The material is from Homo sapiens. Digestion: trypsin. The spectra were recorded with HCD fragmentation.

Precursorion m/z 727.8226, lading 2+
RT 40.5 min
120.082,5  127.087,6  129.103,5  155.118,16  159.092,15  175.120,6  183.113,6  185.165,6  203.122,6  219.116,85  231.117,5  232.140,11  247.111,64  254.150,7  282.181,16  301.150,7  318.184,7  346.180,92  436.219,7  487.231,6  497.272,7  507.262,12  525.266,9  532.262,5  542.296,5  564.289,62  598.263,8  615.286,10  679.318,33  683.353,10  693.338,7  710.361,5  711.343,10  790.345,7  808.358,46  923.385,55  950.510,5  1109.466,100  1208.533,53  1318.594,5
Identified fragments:
ion	m/z
y1 +R	175.12
y2 +G	232.14
y4 +FQ	507.26
y5 +G	564.29
y6 +D	679.32
y7 +E	808.36
y8 +D	923.39
y9 +W	1109.47
y10 +V	1208.53
b2 +M(ox)V	247.11
b3 +V	346.18
b4 +W	532.26
y7-H2O	790.35
b2-CH4SO	183.11
b3-CH4SO	282.18
a2	219.12
a3	318.18
F immonium	120.08
W immonium	159.09
Interpretation: M(ox)VVWDEDGFQGR [99%]
Modifications: oxidation on M1
Chemical formula: C63H91N17O21S
Precursor mass error: +0.7 ppm
Protein match: Beta-crystallin A4 (CRYBA4, P53673)
Position in protein: 14-25
Species: Homo sapiens
Precursor neutral mass: 1453.631 Da